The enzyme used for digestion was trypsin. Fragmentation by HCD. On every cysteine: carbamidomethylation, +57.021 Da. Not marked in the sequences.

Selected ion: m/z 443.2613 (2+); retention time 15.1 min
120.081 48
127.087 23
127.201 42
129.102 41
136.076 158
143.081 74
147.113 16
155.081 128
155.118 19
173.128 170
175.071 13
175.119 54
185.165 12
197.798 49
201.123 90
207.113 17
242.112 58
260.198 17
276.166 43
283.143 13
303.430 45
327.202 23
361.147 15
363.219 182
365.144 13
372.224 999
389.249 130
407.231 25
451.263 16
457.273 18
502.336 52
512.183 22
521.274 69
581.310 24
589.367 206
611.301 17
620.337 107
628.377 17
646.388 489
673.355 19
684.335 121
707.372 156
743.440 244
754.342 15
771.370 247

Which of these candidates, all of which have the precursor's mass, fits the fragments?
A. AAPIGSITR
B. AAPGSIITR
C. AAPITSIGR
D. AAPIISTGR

Answer B: AAPGSIITR.

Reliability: very strong, 99%
Peak annotations: 175.119 is y1 +R; 276.166 is y2 +T; 389.249 is y3 +I; 502.336 is y4 +I; 589.367 is y5 +S; 646.388 is y6 +G; 743.440 is y7 +P; 372.224 is y7++; 143.081 is b2 +AA; 628.377 is y6-H2O; 363.219 is y7-H2O++; 127.087 is int PG-CO; 155.081 is int PG; 242.112 is int PGS
Probably co-isolated: LSYNM[Oxidation]LK, 2+, precursor 442.73. Ions: 147.113 is y1; 201.123 is b2; 260.198 is y2; 407.231 is y3; 521.274 is y4; 684.335 is y5; 771.370 is y6